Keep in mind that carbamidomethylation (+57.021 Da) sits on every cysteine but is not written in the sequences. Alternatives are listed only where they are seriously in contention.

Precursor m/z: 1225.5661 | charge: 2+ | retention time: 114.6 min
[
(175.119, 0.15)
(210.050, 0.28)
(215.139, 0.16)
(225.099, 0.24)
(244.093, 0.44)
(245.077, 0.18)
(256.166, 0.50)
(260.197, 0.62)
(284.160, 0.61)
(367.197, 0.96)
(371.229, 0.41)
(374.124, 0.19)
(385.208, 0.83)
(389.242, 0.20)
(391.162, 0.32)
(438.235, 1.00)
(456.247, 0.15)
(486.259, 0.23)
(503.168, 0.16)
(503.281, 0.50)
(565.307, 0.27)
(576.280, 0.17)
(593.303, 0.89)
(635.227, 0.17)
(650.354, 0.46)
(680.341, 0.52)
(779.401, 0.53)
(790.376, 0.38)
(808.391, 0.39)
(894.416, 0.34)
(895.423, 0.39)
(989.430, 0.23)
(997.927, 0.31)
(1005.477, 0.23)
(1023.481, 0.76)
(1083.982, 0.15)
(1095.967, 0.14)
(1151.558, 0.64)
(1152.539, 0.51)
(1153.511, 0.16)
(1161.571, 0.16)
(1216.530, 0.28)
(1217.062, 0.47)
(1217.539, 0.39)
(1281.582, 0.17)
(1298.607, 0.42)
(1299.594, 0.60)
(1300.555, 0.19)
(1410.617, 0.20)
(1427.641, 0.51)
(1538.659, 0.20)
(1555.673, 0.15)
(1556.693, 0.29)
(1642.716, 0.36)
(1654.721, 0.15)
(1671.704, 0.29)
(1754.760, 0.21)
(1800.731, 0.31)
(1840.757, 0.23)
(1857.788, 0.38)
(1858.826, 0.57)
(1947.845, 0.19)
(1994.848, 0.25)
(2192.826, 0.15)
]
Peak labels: y2 +IK at 260.197 | y3 +E at 389.242 | y4 +N at 503.281 | y5 +F at 650.354 | y6 +E at 779.401 | y7 +D at 894.416 | y10 +FEE at 1299.594 | y12 +QQ at 1555.673 | y13 +S at 1642.716 | y15 +SQ at 1857.788 | y16 +H at 1994.848 | y16 2+ at 997.927 | y18 2+ +TA at 1083.982 | b3 +[+42.0106]-AGI at 284.160 | b4 +T at 385.208 | b5 +A at 456.247 | b6 +H at 593.303 | b7 +S at 680.341 | b8 +Q at 808.391 | b9 +S at 895.423 | b10 +Q at 1023.481 | b11 +Q at 1151.558 | b11 2+ at 576.280 | b12 +F at 1298.607 | b13 +E at 1427.641 | b14 +E at 1556.693 | b15 +D at 1671.704 | b17 +EF at 1947.845 | b19 2+ +NE at 1095.967 | y3-H2O at 371.229 | y4-NH3 at 486.259 | y15-NH3 at 1840.757 | y16-NH3 2+ at 989.430 | b4-H2O at 367.197 | b5-H2O at 438.235 | b8-H2O at 790.376 | b10-H2O at 1005.477 | b12-NH3 at 1281.582 | b13-NH3 at 1410.617 | b14-H2O at 1538.659 | b15-NH3 at 1654.721 | a3 at 256.166 | a6 at 565.307 | precursor-H2O 2+ at 1216.530 | precursor-NH3 2+ at 1217.062 | internal IT at 215.139 | internal HS at 225.099 | internal NE at 244.093 | internal ED at 245.077 | internal EFN at 391.162
Assignment: [+42.0106]-AGITAHSQSQQFEEDEFNEIK, probability 0.99
Chemical formula: C105H156N28O40 | Explained intensity: 84% | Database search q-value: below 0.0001 | Protein: Cytochrome c oxidase assembly factor 5 (coa-5, Q9XW18) | Position in protein: 2-22 | Species: Caenorhabditis elegans | Measured neutral mass: 2449.118 Da | Stretches of unproven order: A1-I3, I20-K21

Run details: The study covers Caenorhabditis elegans and Homo sapiens. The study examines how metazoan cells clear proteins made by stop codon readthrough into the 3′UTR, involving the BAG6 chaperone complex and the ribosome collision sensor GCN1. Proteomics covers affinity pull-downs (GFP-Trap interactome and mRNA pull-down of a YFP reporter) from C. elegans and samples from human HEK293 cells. Enzyme used for proteolysis: trypsin. Acquired on Q Exactive HF with HCD.